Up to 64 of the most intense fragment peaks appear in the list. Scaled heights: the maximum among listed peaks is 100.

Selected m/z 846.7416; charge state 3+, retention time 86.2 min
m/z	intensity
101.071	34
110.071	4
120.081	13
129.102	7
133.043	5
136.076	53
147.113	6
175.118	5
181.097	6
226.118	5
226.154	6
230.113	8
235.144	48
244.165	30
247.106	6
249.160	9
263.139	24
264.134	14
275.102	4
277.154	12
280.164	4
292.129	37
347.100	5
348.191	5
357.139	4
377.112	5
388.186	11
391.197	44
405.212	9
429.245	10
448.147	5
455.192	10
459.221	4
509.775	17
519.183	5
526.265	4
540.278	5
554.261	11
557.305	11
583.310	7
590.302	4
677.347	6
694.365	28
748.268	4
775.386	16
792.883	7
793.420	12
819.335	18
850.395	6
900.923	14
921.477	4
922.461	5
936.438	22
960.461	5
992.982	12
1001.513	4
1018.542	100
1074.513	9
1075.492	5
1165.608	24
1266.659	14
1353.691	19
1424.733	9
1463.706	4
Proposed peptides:
1. VYQYLATDC[+57.0215]ASTFPQVHQGQPK (confident)
Modified residues: carbamidomethylation on C9
Formula: C113H168N30O35S
Precursor mass error: +0.8 ppm
Protein: Laminin subunit beta-3 (Lamb3, Q61087)
Residues: 145-166
Species: Mus musculus
Measured neutral mass: 2537.203 Da
Residues whose order the peaks leave open: V1-Y2, P14-V16, G19-Q20
Peaks accounted for: 147.113 [y1 +K], 244.165 [y2 +P], 429.245 [y4 +GQ], 557.305 [y5 +Q], 694.365 [y6 +H], 1018.542 [y9 +PQV], 509.775 [y9++], 1165.608 [y10 +F], 583.310 [y10++], 1266.659 [y11 +T], 1353.691 [y12 +S], 677.347 [y12++], 1424.733 [y13 +A], 792.883 [y14++ +C[+57.0215]], 850.395 [y15++ +D], 900.923 [y16++ +T], 936.438 [y17++ +A], 992.982 [y18++ +L], 1074.513 [y19++ +Y], 263.139 [b2 +VY], 391.197 [b3 +Q], 554.261 [b4 +Y], 129.102 [y1-H2O], 226.154 [y2-H2O], 540.278 [y5-NH3], 1001.513 [y9-NH3], 1075.492 [b19-NH3++], 235.144 [a2], 526.265 [a4], 226.118 [internal PQ], 249.160 [internal YL-CO], 264.134 [internal YQ-CO], 277.154 [internal YL], 292.129 [internal YQ], 347.100 [internal DC[+57.0215]A], 348.191 [internal YLA], 377.112 [internal TDC[+57.0215]], 405.212 [internal QYL], 448.147 [internal ATDC[+57.0215]], 455.192 [internal YQY], 590.302 [internal PQVHQ], 101.071 [imm(Q)], 110.071 [imm(H)], 120.081 [imm(F)], 133.043 [imm(C(cam))], 136.076 [imm(Y)]

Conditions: Organism of origin: Mus musculus. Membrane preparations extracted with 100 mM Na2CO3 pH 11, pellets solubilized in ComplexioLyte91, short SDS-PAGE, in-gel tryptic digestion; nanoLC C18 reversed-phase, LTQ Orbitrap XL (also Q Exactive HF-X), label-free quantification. The proteins underwent trypsin digestion.